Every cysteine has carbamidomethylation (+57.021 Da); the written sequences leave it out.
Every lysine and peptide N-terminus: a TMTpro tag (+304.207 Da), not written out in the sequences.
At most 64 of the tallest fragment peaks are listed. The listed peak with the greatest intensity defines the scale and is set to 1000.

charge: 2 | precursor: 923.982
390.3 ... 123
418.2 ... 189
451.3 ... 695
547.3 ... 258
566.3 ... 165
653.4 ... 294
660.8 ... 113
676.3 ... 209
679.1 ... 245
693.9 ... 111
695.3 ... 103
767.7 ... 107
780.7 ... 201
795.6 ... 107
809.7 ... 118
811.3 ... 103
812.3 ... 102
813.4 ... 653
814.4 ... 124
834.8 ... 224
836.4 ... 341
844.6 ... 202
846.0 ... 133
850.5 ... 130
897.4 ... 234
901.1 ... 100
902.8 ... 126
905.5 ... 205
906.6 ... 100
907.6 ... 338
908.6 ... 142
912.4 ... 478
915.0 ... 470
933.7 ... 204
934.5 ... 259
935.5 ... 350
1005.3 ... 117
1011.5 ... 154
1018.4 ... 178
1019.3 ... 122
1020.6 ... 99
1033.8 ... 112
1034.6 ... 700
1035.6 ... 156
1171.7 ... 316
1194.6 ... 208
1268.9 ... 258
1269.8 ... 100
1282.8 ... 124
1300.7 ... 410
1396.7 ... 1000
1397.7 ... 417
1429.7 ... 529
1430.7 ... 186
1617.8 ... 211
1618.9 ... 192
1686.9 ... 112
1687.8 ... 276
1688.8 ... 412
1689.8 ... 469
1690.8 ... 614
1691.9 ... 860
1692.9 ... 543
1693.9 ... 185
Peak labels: y1 +K 451.3; y2 +D 566.3; y3 +S 653.4; y4 +C 813.4; y5 +V 912.4; y6 +V 1011.5; y7 +C 1171.7; y8 +E 1300.7; y9 +E 1429.7; b1 +I 418.2; b2 +E 547.3; b3 +E 676.3; b4 +C 836.4; b5 +V 935.5; b6 +V 1034.6; b7 +C 1194.6; b9 +SD 1396.7; a1 390.3; parent-H2O^2+ 915.0; y4 isotope 814.4; b6 isotope 1035.6; b9 isotope 1397.7; y9 isotope 1430.7
Top hit: IEECVVCSDK (near certain)
Calculated monoisotopic mass: 1845.9462 Da
Explained intensity: 49%
Bond coverage: 9 of 9
Source protein: E3 ubiquitin-protein ligase MIB1 (MIB1, Q86YT6)
Location: 863-872
Residues whose order the peaks leave open: none

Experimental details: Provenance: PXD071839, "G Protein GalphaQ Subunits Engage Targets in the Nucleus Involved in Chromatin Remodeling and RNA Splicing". The specimen is from Homo sapiens. The sample: strain: HEK293A; material: cells; extract: streptavidin pulldown of biotinylated proteins; multiplexed conditions: Galphaq(Q209L)-TurboID, Galphaq(wild type)-TurboID, TurboID-CaaX control. The enzyme used for digestion was trypsin. Instrument and fragmentation method: Orbitrap Fusion, CID. Fragments were measured at unit resolution, so match them within 0.5 m/z.